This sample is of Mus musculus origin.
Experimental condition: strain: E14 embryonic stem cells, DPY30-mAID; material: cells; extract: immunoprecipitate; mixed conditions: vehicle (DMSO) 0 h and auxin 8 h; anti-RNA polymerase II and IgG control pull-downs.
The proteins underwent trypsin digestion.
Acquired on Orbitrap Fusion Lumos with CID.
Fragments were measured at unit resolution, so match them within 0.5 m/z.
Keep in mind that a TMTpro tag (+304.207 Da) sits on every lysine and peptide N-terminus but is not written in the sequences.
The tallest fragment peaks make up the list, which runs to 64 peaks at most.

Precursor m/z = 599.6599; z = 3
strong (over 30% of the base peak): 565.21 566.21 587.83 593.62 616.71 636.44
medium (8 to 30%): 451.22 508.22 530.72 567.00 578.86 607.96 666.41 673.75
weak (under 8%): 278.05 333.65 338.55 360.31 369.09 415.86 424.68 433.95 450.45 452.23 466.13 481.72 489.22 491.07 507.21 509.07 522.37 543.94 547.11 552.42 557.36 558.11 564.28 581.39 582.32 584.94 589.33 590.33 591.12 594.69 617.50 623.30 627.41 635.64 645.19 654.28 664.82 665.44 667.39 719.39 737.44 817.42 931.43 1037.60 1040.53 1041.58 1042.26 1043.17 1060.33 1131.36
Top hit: SVYYNEATGGK
Certainty: 99%
Molecular formula: C68[13C]14H127N15[15N]4O25; Calculated monoisotopic mass: 1795.9602 Da; Precursor mass error: -1.3 ppm; Explained intensity: 80%; Cleavages seen: 8 of 10; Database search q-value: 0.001; Protein match: Tubulin beta-5 chain (Tubb5, P99024); Location: 48-58; Species: Mus musculus; Peptide ends: one end was not made by the enzyme; Order taken from the database: S1-Y3
Annotated peaks: 333.65 [y4++]; 360.31 [y5-H2O++]; 369.09 [y5++]; 424.68 [y6-H2O++]; 451.22 [y1]; 452.23 [y1 isotope]; 481.72 [y7-H2O++]; 508.22 [y2]; 509.07 [y2 isotope]; 530.72 [b6++]; 557.36 [b7-H2O++]; 565.21 [y3]; 566.21 [b7++]; 593.62 [precursor-H2O+++]; 607.96 [b8-H2O++]; 616.71 [b8++]; 636.44 [b9-H2O++]; 654.28 [b3]; 664.82 [b10-H2O++]; 666.41 [y4]; 667.39 [y4 isotope]; 673.75 [b10++]; 719.39 [y5-H2O]; 737.44 [y5]; 817.42 [b4]; 931.43 [b5]; 1060.33 [b6]